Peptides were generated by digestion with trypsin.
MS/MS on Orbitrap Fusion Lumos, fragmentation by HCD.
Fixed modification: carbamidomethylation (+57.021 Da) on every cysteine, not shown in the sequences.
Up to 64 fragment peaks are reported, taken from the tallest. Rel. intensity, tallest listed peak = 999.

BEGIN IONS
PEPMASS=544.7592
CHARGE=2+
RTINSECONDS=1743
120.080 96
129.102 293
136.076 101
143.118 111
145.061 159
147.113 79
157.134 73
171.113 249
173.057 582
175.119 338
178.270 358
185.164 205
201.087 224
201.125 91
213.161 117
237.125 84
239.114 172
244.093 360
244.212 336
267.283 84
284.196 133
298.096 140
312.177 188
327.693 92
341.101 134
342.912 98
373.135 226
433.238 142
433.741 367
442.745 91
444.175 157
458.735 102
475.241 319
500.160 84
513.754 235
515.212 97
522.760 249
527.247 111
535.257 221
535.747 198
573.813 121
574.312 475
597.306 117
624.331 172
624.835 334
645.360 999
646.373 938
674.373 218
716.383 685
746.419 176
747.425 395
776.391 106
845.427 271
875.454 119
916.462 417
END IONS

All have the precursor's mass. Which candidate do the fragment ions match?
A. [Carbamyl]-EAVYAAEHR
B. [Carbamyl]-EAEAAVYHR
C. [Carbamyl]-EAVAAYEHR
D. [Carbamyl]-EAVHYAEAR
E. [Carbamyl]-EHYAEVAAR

It is B, [Carbamyl]-EAEAAVYHR.

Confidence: probable, 90%
Peak labels: 716.383 y6, 173.057 b1, 574.312 y4, 916.462 y8, 244.093 b2, 175.119 y1, 475.241 y3, 845.427 y7, 373.135 b3, 312.177 y2, 145.061 a1, 444.175 b4, 458.735 y8++, 136.076 Y immonium, 515.212 b5